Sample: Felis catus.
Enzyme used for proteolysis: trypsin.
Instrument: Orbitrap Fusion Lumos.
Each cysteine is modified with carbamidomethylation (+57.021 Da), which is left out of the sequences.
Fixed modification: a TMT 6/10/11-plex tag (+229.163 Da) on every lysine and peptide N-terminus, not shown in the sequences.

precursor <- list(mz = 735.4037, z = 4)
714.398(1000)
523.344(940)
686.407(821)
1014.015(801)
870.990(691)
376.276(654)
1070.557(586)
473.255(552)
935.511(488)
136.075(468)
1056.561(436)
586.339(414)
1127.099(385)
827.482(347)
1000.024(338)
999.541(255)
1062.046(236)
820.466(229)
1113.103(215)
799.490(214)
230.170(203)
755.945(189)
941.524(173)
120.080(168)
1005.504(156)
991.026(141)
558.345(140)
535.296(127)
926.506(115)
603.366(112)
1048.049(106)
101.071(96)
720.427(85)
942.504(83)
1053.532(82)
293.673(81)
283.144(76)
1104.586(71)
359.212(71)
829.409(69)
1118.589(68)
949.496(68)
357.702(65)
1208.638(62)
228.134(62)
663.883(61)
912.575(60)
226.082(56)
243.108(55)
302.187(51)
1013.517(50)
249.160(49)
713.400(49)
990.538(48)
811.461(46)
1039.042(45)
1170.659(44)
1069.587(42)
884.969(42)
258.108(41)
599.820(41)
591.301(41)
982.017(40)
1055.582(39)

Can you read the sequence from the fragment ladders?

Since the precursor at m/z 735.4037 has charge 4+, its neutral mass is 2937.586 Da.

y ladder as read from the C-terminus, with water plus a proton (19.018) as the base:
y1 376.276: +357.258 = K(+229.16)
y2 523.344: +147.068 = F
y3 686.407: +163.063 = Y
y4 799.490: +113.083 = L/I
y5 912.575: +113.085 = L/I
y7 1170.659: +258.084 = possibly E + E
Last y ion to MH+: 1767.93 = a gap, left open

With a proton (1.007) as the starting point, the b ladder from the N-terminus reads:
b1 359.212: +358.205 = E with the terminal +229.16
b2 473.255: +114.043 = N
b3 586.339: +113.084 = L/I
b4 714.398: +128.059 = Q
b5 827.482: +113.084 = L/I
b6 941.524: +114.042 = N
b7 1069.587: +128.063 = Q

Joining the ladders at b 1069.587 and y 1170.659: 699.35 = a gap, left open

Sequence with mass gaps: ENLQLNQ{699.35}{258.084}LLYFK. Read L as L or I.

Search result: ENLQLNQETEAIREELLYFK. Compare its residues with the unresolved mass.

699.35 Da is ETEAIR, whose residues add up to 699.355.
258.084 Da is EE, whose residues add up to 258.085.
Calculated mass 2937.585 Da; observed 2937.586 Da.

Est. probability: 99%
Ion assignments: 101.071 is imm Q; 120.080 is imm F; 136.075 is imm Y; 228.134 is NL internal; 230.170 is tag ion; 243.108 is NQ internal; 258.108 is QE internal; 359.212 is b1+; 376.276 is y1+; 473.255 is b2+; 523.344 is y2+; 558.345 is a3+; 586.339 is b3+; 663.883 is y8++; 686.407 is y3+; 714.398 is b4+; 720.427 is y9++; 755.945 is y10++; 799.490 is y4+; 811.461 is y11-H2O++; 820.466 is y11++; 827.482 is b5+; 870.990 is y12++; 884.969 is b13++; 912.575 is y5+; 926.506 is y13-H2O++; 935.511 is y13++; 941.524 is b6+; 949.496 is b14++; 990.538 is y14-H2O++; 991.026 is y14-NH3++; 999.541 is y14++; 1005.504 is b15-NH3++; 1014.015 is b15++; 1048.049 is y15-NH3++; 1056.561 is y15++; 1062.046 is b16-NH3++; 1069.587 is b7+; 1070.557 is b16++; 1104.586 is y16-NH3++; 1113.103 is y16++; 1118.589 is b17-NH3++; 1127.099 is b17++; 1170.659 is y7+; 1208.638 is b18++